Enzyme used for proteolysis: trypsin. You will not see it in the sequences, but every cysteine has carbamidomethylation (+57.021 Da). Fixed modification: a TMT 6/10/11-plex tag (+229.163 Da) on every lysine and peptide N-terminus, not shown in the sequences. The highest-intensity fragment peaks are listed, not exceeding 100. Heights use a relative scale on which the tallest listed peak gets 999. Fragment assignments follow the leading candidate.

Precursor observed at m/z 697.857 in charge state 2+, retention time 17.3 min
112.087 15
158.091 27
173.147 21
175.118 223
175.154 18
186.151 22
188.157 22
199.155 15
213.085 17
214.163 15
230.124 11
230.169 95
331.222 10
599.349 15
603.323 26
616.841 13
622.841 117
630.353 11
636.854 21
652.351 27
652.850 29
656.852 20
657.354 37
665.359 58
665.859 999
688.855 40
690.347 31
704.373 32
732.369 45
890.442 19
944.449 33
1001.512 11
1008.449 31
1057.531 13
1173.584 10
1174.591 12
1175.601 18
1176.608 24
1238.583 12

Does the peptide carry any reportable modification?
Yes, report oxidation on M6.

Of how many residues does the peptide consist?
Residue count: 10.

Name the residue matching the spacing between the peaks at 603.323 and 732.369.
The distance between the peaks is 129.046, which fits the residue mass of glutamate (E), 129.043.

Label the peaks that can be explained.
parent-CH4SO 2+	665.859
y1	175.118
tag ion	230.169
b5	732.369
parent-H2O 2+	688.855
b7-CH4SO	944.449
a5	704.373
b7	1008.449
y1-NH3	158.091
b4	603.323
immonium R-NH3	112.087
y5-CH4SO	599.349
b8-CH4SO	1057.531
b1	331.222

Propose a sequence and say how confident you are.
TNSAEM(+15.99)EIVR
Assignment confidence: 99%

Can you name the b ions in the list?
b1, b4, b5 and b7.

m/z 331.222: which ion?
m/z 331.222 is identified as b1, representing the first residue (T), charge 1+.

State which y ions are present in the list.
y1.

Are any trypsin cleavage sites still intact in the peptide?
Zero.